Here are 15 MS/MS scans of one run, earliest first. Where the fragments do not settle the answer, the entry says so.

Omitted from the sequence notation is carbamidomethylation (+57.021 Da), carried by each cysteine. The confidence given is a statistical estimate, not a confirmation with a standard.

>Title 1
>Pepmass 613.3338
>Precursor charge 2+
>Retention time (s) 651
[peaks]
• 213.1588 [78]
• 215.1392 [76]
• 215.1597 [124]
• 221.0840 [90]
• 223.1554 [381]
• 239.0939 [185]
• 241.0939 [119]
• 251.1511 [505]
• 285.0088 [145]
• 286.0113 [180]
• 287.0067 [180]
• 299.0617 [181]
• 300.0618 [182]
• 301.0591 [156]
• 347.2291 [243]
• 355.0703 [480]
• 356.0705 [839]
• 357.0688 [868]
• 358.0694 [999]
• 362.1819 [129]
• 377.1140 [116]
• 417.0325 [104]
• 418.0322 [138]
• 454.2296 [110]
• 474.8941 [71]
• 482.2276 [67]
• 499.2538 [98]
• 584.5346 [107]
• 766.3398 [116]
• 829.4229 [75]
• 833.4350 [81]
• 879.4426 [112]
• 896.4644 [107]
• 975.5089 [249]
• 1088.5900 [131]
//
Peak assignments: 223.1554 = a(2) | 251.1511 = b(2) | 347.2291 = y(2) | 362.1819 = b(3)-H2O | 766.3398 = b(7) | 879.4426 = b(8) | 975.5089 = y(8) | 1088.5900 = y(9)
Suggested sequence: HLEQNGSLK(lac)K
Est. probability: 0.40

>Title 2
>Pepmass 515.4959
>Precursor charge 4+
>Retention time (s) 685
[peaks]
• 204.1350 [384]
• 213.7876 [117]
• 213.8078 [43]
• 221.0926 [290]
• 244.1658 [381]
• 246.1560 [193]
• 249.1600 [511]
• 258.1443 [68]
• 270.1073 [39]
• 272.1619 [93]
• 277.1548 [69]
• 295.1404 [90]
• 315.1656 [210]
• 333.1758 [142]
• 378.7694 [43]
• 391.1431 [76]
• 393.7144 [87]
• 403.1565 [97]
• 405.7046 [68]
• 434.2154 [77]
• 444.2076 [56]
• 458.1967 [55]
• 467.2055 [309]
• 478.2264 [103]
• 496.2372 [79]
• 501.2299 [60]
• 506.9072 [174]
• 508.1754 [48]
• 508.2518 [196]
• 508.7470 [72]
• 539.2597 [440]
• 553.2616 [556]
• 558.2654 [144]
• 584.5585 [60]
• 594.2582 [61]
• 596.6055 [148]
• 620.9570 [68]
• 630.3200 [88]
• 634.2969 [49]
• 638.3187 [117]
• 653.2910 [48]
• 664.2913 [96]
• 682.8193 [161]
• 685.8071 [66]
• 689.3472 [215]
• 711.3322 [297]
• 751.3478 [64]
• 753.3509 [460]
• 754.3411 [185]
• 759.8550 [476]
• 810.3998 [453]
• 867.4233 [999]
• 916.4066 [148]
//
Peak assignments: 244.1658 = a(2) | 246.1560 = y(2) | 270.1073 = internal DGP | 272.1619 = b(2) | 393.7144 = y(7)^2 | 444.2076 = b(4) | 506.9072 = y(15)^3 | 508.2518 = y(10)^2 | 539.2597 = y(16)^3 | 558.2654 = y(17)^3 | 596.6055 = y(18)^3 | 630.3200 = y(6) | 634.2969 = y(12)^2 | 638.3187 = b(6) | 682.8193 = y(13)^2 | 711.3322 = y(14)^2 | 751.3478 = y(15)-NH3^2 | 759.8550 = y(15)^2
Suggested sequence: K(lac)ADGPPGPHDGGDRPSAEAR
Est. probability: 0.85
Error: +1.5 ppm | Bonds covered: 11 of 19 | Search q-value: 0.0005

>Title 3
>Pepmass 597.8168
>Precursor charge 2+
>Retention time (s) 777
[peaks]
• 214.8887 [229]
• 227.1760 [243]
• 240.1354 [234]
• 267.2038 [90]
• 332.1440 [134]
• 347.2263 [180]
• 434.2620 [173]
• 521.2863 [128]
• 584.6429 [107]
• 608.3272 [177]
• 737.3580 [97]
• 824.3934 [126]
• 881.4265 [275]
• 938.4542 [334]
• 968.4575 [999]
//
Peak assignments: 227.1760 = b(2) | 347.2263 = y(2) | 434.2620 = y(3) | 521.2863 = y(4) | 608.3272 = y(5) | 737.3580 = y(6) | 824.3934 = y(7) | 881.4265 = y(8) | 968.4575 = y(9)
Suggested sequence: LLSGSESSSK(lac)K
Est. probability: 0.85
Error: +4.3 ppm | Bonds covered: 8 of 10 | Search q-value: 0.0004

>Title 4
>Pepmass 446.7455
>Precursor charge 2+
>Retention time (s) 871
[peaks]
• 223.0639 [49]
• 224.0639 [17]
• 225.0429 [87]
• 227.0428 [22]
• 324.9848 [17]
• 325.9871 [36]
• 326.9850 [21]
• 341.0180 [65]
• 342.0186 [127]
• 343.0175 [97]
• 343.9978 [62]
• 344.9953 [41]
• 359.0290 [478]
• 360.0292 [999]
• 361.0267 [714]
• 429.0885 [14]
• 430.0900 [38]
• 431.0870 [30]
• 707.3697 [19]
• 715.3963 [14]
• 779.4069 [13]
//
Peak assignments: no ion series assigned
Suggested sequence: unidentified

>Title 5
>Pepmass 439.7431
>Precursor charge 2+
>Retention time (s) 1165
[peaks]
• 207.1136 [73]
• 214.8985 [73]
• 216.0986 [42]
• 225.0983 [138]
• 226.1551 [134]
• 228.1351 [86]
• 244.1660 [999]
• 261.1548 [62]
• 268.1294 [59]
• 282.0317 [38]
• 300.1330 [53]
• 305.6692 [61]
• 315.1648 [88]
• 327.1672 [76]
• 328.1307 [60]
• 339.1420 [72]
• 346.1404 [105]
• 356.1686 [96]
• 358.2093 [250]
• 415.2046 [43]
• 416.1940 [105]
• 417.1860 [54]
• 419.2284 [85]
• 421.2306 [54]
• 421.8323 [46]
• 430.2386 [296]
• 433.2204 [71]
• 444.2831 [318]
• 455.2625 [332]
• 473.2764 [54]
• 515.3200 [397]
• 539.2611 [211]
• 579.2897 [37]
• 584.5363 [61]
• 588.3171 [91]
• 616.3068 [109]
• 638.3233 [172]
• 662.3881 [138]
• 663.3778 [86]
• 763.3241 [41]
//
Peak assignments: 216.0986 = b(2) | 226.1551 = y(2)-H2O | 244.1660 = y(2) | 346.1404 = b(3)-NH3 | 416.1940 = b(4)-H2O | 419.2284 = internal FAK(lac) | 430.2386 = parent-H2O^2 | 444.2831 = y(3) | 515.3200 = y(4) | 616.3068 = b(5)-H2O | 662.3881 = y(5)
Suggested sequence: QSFAK(lac)PK isolated at M+1
Est. probability: 0.90
Bonds covered: 4 of 6 | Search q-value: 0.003

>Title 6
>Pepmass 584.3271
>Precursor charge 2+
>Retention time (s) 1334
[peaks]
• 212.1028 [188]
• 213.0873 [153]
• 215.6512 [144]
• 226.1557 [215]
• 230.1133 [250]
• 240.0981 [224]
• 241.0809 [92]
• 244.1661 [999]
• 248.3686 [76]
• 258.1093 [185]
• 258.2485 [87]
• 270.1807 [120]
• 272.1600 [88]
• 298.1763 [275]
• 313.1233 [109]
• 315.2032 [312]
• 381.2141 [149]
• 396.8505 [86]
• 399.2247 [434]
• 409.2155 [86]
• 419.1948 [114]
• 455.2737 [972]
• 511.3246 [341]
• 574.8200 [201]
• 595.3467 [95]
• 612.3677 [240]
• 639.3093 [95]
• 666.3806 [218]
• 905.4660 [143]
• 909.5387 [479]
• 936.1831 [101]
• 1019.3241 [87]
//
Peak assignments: 226.1557 = y(2)-H2O | 230.1133 = a(2) | 240.0981 = b(2)-H2O | 241.0809 = b(2)-NH3 | 244.1661 = y(2) | 258.1093 = b(2) | 298.1763 = y(3)-NH3 | 315.2032 = y(3) | 381.2141 = internal PK(lac)T-H2O | 399.2247 = internal PK(lac)T | 455.2737 = y(8)^2 | 511.3246 = y(5) | 574.8200 = parent-H2O^2 | 595.3467 = y(6)-NH3 | 612.3677 = y(6) | 666.3806 = internal PK(lac)TPVA | 905.4660 = b(8)-H2O | 909.5387 = y(8)
Suggested sequence: QEPK(lac)TPVAPK isolated at M+1
Est. probability: 0.90
Bonds covered: 5 of 9 | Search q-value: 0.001

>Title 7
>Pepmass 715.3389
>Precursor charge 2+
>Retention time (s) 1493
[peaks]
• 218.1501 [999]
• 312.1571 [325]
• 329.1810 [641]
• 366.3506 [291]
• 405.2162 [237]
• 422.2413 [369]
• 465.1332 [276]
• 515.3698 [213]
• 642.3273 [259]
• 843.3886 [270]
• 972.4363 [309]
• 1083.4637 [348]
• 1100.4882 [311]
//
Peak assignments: 312.1571 = b(2)-NH3 | 329.1810 = b(2) | 405.2162 = y(3)-NH3 | 422.2413 = y(3) | 843.3886 = y(6) | 972.4363 = y(7) | 1083.4637 = y(8)-NH3 | 1100.4882 = y(8)
Suggested sequence: K(lac)QQEYEEQFK isolated at M+1
Est. probability: 0.40

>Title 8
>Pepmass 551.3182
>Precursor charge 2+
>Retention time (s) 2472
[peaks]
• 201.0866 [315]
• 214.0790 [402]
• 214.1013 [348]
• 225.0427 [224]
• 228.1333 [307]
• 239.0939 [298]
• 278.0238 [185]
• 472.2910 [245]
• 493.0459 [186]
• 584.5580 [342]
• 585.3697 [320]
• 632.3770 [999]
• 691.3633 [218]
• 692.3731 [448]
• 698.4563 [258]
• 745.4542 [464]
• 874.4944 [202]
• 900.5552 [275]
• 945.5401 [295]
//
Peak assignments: 228.1333 = b(3) | 632.3770 = y(5) | 745.4542 = y(6) | 874.4944 = y(7) | 945.5401 = y(8)
Suggested sequence: GVAELGVTK(lac)R
Est. probability: 0.35

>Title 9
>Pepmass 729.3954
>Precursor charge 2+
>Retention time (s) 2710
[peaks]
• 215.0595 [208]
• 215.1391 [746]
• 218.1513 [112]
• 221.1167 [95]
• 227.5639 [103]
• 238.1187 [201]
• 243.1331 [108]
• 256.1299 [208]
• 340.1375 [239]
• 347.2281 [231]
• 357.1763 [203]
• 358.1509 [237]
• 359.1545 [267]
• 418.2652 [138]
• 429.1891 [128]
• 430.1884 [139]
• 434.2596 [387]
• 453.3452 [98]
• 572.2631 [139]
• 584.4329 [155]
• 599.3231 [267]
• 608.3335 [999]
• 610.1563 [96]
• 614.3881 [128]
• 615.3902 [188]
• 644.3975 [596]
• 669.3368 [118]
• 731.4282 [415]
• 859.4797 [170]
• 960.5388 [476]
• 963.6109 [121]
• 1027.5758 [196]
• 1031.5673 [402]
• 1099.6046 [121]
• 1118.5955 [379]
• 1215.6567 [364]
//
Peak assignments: 215.1391 = a(2) | 238.1187 = internal PSA-H2O | 243.1331 = b(2) | 256.1299 = internal PSA | 347.2281 = y(2) | 357.1763 = internal PSAT | 434.2596 = y(3) | 572.2631 = internal PSATQS | 599.3231 = y(11)-H2O^2 | 608.3335 = y(11)^2 | 644.3975 = y(5) | 731.4282 = y(6) | 859.4797 = y(7) | 960.5388 = y(8) | 1031.5673 = y(9) | 1118.5955 = y(10) | 1215.6567 = y(11)
Suggested sequence: EIPSATQSPISK(lac)K
Est. probability: 0.70

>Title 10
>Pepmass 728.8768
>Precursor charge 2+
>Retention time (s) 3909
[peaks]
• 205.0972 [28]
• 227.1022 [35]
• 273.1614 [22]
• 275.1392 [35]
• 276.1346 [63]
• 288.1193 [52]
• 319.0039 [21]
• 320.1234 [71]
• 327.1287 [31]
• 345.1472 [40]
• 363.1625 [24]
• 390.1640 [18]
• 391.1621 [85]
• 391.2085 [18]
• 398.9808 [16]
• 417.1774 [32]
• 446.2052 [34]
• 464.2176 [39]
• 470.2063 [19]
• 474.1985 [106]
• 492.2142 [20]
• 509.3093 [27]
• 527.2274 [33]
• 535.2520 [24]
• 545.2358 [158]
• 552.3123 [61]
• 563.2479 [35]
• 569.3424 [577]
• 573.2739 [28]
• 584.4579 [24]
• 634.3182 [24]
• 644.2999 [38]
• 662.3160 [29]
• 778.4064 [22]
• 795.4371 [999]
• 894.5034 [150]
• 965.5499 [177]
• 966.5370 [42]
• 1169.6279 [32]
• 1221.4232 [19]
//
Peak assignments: 205.0972 = internal GF | 227.1022 = internal PE | 276.1346 = internal GFA | 288.1193 = b(3) | 320.1234 = internal DGF | 327.1287 = b(4)-H2O | 345.1472 = b(4) | 391.1621 = internal ADGF | 464.2176 = a(5) | 474.1985 = b(5)-H2O | 492.2142 = b(5) | 535.2520 = a(6) | 545.2358 = b(6)-H2O | 552.3123 = y(4)-NH3 | 563.2479 = b(6) | 569.3424 = y(4) | 634.3182 = y(11)-NH3^2 | 644.2999 = b(7)-H2O | 662.3160 = b(7) | 778.4064 = y(6)-NH3 | 795.4371 = y(6) | 894.5034 = y(7) | 965.5499 = y(8) | 1169.6279 = y(10)
Suggested sequence: TADGFAVPEPPK(lac)R
Est. probability: 0.75

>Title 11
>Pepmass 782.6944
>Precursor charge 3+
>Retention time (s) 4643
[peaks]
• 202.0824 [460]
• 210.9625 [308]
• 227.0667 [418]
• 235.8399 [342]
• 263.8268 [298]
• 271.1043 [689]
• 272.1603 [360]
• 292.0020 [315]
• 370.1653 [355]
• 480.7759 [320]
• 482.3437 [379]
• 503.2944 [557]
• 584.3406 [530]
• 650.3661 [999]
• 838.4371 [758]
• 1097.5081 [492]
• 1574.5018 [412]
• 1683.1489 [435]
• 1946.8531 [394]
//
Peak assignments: 202.0824 = b(2) | 271.1043 = b(3)-H2O | 370.1653 = b(4)-H2O | 503.2944 = y(3) | 650.3661 = y(4) | 838.4371 = y(6) | 1097.5081 = y(9)
Suggested sequence: SNSVGIQDAFNDGSDSTFQK(lac)R isolated at M+1
Est. probability: 0.40

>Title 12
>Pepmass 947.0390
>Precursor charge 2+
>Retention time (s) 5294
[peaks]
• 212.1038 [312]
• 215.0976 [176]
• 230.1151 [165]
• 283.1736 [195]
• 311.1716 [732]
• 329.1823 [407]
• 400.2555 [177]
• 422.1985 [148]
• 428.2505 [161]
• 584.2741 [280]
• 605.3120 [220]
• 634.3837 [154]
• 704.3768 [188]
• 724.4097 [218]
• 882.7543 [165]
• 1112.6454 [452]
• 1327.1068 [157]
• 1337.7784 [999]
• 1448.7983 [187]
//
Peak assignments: 212.1038 = b(3)-H2O | 230.1151 = b(3) | 311.1716 = b(4)-H2O | 329.1823 = b(4) | 400.2555 = a(5) | 428.2505 = b(5) | 605.3120 = y(4) | 704.3768 = y(5) | 724.4097 = y(12)-H2O^2 | 1112.6454 = y(9) | 1337.7784 = y(11) | 1448.7983 = y(12)-NH3
Suggested sequence: AASVVQPQPLVVVK(lac)EEK
Est. probability: 0.40

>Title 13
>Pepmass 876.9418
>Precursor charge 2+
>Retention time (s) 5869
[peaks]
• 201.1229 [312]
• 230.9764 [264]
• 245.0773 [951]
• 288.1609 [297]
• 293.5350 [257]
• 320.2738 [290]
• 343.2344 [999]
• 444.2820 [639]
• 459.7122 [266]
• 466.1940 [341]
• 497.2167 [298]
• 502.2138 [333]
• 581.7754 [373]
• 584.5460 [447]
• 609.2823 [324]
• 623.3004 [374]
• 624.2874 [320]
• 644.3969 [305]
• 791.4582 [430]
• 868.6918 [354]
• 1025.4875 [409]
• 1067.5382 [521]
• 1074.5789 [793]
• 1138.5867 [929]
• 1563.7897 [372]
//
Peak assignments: 201.1229 = internal LS | 245.0773 = b(2) | 343.2344 = y(3) | 444.2820 = y(4) | 502.2138 = b(5) | 644.3969 = y(5) | 791.4582 = y(6) | 1067.5382 = y(8) | 1074.5789 = y(9)-CH4SO | 1138.5867 = y(9)
Suggested sequence: EDLSGIAEM(ox)FK(lac)TPVK
Est. probability: 0.75

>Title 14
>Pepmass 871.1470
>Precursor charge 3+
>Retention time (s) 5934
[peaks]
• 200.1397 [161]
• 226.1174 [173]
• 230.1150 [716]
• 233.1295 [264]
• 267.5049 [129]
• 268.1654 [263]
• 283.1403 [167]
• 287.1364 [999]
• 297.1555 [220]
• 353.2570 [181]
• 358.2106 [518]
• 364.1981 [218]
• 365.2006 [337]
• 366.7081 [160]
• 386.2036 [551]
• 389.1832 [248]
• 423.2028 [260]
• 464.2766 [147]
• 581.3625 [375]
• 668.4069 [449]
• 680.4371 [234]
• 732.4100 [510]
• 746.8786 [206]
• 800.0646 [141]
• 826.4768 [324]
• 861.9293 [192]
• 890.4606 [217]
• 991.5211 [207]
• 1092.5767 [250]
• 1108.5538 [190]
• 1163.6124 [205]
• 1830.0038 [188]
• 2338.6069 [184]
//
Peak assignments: 226.1174 = internal PQ | 230.1150 = b(2) | 268.1654 = internal VPA | 283.1403 = internal GPQ | 287.1364 = b(3) | 297.1555 = internal PQA | 358.2106 = a(4) | 366.7081 = y(6)^2 | 386.2036 = b(4) | 423.2028 = y(3) | 668.4069 = y(6)-CH4SO | 680.4371 = internal PAVLK(lac)V | 732.4100 = y(6) | 826.4768 = y(8)-CH4SO | 991.5211 = y(9) | 1092.5767 = y(10) | 1163.6124 = y(11)
Suggested sequence: TQGVPAVLK(lac)VTGPQATTGTPLVTM(ox)R
Est. probability: 0.40

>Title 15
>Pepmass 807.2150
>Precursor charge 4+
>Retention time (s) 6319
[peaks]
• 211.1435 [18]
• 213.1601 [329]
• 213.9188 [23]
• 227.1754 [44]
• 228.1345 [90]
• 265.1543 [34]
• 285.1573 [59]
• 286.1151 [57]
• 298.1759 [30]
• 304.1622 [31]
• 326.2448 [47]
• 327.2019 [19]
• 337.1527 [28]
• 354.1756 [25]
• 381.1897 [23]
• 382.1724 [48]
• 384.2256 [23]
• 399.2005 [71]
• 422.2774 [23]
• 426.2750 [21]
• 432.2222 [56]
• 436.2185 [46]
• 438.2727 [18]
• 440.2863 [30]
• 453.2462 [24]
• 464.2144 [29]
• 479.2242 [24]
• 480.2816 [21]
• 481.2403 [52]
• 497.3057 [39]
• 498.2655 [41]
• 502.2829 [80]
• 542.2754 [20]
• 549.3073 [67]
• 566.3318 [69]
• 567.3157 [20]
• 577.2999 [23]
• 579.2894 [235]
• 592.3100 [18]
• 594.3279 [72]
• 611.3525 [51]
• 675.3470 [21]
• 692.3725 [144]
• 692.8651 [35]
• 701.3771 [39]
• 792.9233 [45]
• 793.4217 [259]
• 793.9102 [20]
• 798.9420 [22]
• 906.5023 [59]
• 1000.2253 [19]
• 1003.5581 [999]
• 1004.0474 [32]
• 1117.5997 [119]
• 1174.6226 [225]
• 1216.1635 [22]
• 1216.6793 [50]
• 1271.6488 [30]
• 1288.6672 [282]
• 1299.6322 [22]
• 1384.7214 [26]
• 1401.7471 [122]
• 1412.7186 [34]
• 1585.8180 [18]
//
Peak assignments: 227.1754 = b(2) | 422.2774 = internal KPPV | 426.2750 = internal PK(lac)K | 549.3073 = b(6)-H2O | 567.3157 = b(6) | 792.9233 = y(14)^2 | 793.4217 = y(14)^2 isotope | 906.5023 = y(16)^2 | 1003.5581 = y(18)^2 | 1216.1635 = y(21)^2 | 1271.6488 = y(11)-H2O
Suggested sequence: ILEGGPILPK(lac)KPPVKPPTEPIGFDLEIEK isolated at M+2
Est. probability: 0.15
Competing matches: ILEGGPILPKK(lac)PPVKPPTEPIGFDLEIEK isolated at M+2 (0.10)

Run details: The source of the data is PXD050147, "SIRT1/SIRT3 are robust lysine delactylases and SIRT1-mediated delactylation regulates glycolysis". Material from Homo sapiens was analysed. HepG2 cell lysates were digested in solution with trypsin. Peptides were enriched with pan anti-Kla or pan anti-Kac antibody beads in NETN buffer, eluted with 0.1% TFA, and analysed label-free on a Q Exactive HF. Experimental condition: strain: HepG2; material: cells; health: hepatoblastoma; genotype: SIRT1 knockout; extract: lysine lactylation peptide enrichment (pan anti-Kla). The protein sample was treated with trypsin for digestion. Acquisition details: instrument Q Exactive HF, fragmentation HCD.